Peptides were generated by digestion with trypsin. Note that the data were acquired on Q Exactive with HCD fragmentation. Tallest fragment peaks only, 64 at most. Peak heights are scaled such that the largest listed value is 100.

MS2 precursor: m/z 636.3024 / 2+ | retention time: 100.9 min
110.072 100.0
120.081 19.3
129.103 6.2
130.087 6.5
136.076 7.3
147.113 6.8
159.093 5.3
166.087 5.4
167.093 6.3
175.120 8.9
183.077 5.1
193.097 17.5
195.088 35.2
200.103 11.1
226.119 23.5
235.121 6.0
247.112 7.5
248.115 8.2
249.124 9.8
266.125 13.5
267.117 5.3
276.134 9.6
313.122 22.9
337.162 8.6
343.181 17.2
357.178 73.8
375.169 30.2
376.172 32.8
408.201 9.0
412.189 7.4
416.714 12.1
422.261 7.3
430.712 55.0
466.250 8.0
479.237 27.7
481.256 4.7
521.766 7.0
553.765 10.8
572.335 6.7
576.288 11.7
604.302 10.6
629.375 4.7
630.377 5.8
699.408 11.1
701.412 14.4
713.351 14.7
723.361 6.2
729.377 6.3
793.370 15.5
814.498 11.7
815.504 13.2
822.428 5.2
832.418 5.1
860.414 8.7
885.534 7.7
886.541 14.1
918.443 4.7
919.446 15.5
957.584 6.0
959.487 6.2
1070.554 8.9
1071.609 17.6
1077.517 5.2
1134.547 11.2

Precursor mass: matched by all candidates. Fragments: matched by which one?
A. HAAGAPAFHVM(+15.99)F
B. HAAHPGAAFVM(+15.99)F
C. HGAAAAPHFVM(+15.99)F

Option C. Tally of matched b and y ions: 12 for A, 10 for B and 18 for C.

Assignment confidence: 0.99
Fragment assignments: 110.072: imm. H; 120.081: imm. F; 166.087: y1; 167.093: a2; 195.088: b2; 200.103: int GAA; 235.121: int PH; 247.112: int VM(+15.99); 248.115: b3-H2O; 249.124: y2-CH4SO; 266.125: b3; 313.122: y2; 337.162: b4; 357.178: b8++; 408.201: b5; 412.189: y3; 430.712: b9++; 479.237: b6; 481.256: int PHFV; 553.765: b11++; 576.288: b7; 604.302: parent-CH4SO++; 713.351: b8; 729.377: y6-CH4SO; 793.370: y6; 832.418: a9; 860.414: b9; 959.487: b10; 1077.517: y10; 1134.547: y11